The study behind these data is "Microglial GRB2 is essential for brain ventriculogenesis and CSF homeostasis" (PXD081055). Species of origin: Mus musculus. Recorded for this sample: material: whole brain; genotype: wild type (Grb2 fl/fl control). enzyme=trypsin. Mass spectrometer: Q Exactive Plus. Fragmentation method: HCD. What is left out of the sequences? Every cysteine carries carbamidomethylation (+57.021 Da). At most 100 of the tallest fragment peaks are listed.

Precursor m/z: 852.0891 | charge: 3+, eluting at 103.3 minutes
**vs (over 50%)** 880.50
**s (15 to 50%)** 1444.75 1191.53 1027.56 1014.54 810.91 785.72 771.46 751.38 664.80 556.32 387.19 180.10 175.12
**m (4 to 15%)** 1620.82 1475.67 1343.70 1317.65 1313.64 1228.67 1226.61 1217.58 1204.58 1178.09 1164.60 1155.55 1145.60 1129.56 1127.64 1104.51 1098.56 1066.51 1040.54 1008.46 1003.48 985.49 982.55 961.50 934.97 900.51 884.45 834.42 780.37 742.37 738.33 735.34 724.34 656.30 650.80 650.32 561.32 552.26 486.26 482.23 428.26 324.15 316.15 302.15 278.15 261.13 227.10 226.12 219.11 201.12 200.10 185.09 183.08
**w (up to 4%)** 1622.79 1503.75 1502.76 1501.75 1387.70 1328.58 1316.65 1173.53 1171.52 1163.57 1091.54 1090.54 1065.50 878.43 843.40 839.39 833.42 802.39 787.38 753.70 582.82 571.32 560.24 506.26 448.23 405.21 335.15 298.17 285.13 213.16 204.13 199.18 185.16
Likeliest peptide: AQPPEYTFPSGSGAHFPQVPGGAVR
Confidence: 0.90
Competing matches: nothing close
Formula: C116H168N32O34 | Monoisotopic mass: 2553.2401 Da | Mass error: +2.1 ppm | Protein match: Phosphatidylinositol 4-kinase type 2-alpha (Pi4k2a, Q2TBE6) | Protein positions: 13-37 | Organism: Mus musculus | Residues whose order the peaks leave open: A1-Q2, P4-Y6, P9-A14, P17-V19, P20-V24
Annotation: 880.50 -> y9, 785.72 -> y23^3+, 556.32 -> y6, 1027.56 -> y10, 175.12 -> y1, 810.91 -> y17^2+, 1178.09 -> y23^2+, 200.10 -> b2, 1129.56 -> y22^2+, 884.45 -> y18^2+, 1620.82 -> y17, 324.15 -> internal PPE, 183.08 -> b2-NH3, 934.97 -> y19^2+, 582.82 -> y11^2+